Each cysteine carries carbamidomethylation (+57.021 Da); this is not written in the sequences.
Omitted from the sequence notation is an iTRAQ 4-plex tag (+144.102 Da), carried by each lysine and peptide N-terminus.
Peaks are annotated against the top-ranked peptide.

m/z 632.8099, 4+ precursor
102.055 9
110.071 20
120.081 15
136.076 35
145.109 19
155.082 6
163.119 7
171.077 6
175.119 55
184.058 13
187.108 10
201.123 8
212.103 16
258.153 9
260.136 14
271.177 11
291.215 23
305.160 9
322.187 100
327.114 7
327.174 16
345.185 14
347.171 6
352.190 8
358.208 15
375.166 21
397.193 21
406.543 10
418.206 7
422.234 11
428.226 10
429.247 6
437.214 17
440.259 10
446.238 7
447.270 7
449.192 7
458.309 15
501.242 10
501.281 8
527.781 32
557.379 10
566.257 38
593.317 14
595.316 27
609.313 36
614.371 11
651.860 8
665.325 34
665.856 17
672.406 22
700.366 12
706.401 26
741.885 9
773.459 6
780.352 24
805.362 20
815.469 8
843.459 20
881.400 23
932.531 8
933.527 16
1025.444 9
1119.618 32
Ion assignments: y2 (322.187); y1 (175.119); y4 (566.257); b9²⁺ (609.313); imm(Y) (136.076); y5 (665.325); b8²⁺ (527.781); b5 (706.401); y6 (780.352); y7 (881.400); b2 (397.193); int(PNY) (375.166); b6 (843.459); imm(H) (110.071); cleaved tag (145.109); y3 (437.214); b10²⁺ (665.856); int(PN) (212.103); imm(F) (120.081); b4 (593.317); b1 (260.136); b11-H2O²⁺ (700.366); b6²⁺ (422.234); b9³⁺ (406.543); imm(E) (102.055); y2-NH3 (305.160); b8³⁺ (352.190); a6 (815.469); int(LS) (201.123); int(HPVI) (447.270)
Candidates, best first:
#1 DHPVIHPNYLSTETDVEDFR | very strong
Modified residues: only the fixed ones
Chemical formula: C109[13C]3H166N29[15N]O37
Theoretical neutral mass: 2527.2101 Da
Mass error: +0.1 ppm
Explained intensity: 63%
Organism: Mus musculus
Residues whose order the peaks leave open: P3-V4, P7-N8, S11-E13

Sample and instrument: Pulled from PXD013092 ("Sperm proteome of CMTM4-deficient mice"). Sample: Mus musculus. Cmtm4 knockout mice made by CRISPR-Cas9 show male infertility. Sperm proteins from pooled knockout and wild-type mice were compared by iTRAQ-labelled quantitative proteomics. The proteins had been digested by trypsin. MS/MS acquired on Q Exactive.